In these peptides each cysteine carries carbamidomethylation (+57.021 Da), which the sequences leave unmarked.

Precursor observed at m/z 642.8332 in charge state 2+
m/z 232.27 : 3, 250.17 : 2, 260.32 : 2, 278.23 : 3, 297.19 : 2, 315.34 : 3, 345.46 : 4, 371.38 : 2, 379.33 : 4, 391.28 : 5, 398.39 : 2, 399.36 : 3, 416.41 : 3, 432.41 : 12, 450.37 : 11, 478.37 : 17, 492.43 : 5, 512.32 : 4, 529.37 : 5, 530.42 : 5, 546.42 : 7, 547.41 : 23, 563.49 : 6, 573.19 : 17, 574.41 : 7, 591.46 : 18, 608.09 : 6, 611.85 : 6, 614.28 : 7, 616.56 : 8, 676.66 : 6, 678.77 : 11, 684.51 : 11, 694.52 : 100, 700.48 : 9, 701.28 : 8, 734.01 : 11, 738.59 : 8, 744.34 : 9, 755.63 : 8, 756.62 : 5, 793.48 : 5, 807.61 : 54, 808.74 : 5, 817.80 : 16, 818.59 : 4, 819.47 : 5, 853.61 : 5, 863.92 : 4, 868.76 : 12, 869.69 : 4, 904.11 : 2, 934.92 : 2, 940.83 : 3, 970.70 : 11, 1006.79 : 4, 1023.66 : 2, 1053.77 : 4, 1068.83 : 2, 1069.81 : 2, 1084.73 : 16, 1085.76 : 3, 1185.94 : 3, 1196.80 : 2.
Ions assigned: no ion series assigned
Matches: no peptide assigned
Observed mass: 1283.652 Da

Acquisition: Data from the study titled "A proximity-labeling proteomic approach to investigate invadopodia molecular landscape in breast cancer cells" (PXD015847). This one is from Homo sapiens. Conditions of this sample: strain: MDA-MB-231; material: cells; extract: avidin pulldown of biotinylated proteins. The peptides result from digestion with trypsin. MS instrument: LTQ Orbitrap Velos. Expect fragment mass errors of up to 0.5 m/z.